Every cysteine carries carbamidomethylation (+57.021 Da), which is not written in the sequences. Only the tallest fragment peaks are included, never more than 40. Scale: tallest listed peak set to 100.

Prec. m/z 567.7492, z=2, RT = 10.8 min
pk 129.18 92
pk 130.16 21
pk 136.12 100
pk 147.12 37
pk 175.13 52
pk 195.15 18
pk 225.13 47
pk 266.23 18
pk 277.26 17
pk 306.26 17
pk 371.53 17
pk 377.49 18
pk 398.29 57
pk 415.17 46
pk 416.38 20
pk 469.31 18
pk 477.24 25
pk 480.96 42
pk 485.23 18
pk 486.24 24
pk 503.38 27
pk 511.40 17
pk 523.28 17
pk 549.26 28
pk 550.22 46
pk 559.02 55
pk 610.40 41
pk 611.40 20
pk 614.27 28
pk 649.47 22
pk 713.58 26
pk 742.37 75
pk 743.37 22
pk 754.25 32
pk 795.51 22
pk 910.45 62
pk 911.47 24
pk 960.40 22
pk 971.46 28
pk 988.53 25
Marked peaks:
| m/z | ion |
|---|---|
| 129.18 | y1-H2O |
| 147.12 | y1 |
| 266.23 | y2-H2O |
| 415.17 | b4 |
| 477.24 | y4-H2O |
| 559.02 | precursor-H2O^2+ |
| 754.25 | b7 |
| 960.40 | a9 |
| 971.46 | y9 |
| 988.53 | b9 |
Possible sequences:
1. YGGDPQNPHK, carrying a sodium ion in place of a proton (+21.982 Da) at an undetermined site (confidence 0.40)
2. other (confidence 0.60)
Measured neutral mass: 1133.484 Da

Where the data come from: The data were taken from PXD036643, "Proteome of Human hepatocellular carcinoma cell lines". Material from Homo sapiens was analysed. Experimental condition: run type: fraction series; strain: HCCLM3; material: cultured cells; health: hepatocellular carcinoma; medium: DMEM with 10% fetal bovine serum; extract: whole-cell lysate tryptic peptides, high-pH reversed-phase fractionated; fraction: 1. Proteolysis: trypsin. Mass spectrometer: Q Exactive HF. Fragmentation method: HCD. Fragment tolerance: 0.5 m/z.